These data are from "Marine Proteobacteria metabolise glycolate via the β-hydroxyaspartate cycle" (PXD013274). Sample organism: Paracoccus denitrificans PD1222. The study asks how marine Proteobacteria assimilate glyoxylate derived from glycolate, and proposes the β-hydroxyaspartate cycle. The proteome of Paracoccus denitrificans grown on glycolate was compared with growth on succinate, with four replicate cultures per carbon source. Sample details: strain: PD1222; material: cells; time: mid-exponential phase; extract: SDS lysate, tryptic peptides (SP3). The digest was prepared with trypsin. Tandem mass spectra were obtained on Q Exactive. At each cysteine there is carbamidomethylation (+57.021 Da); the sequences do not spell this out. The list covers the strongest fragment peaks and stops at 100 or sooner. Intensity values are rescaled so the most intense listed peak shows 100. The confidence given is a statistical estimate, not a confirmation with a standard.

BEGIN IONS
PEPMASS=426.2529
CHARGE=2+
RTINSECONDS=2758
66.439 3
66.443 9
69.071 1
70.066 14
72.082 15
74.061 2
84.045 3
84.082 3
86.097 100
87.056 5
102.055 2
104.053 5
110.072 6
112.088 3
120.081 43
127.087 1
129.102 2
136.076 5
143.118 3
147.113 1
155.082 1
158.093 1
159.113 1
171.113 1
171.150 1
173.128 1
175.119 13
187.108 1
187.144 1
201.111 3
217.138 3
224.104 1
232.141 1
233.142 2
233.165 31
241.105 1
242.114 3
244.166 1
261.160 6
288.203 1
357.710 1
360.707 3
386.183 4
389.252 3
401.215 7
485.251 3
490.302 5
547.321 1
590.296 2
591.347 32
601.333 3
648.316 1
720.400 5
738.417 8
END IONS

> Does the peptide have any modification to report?
No modifications to list.

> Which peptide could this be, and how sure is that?
LFTTTLR, probability 0.99

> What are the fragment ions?
y_1	175.12
y_2	288.20
y_3	389.25
y_4	490.30
y_5	591.35
y_6	738.42
b_2	261.16
y_1-17	158.09
y_6-18	720.40
y_6-18^2	360.71
a_2	233.17
immonium T	74.06
immonium L/I	86.10
immonium R-17	112.09
immonium F	120.08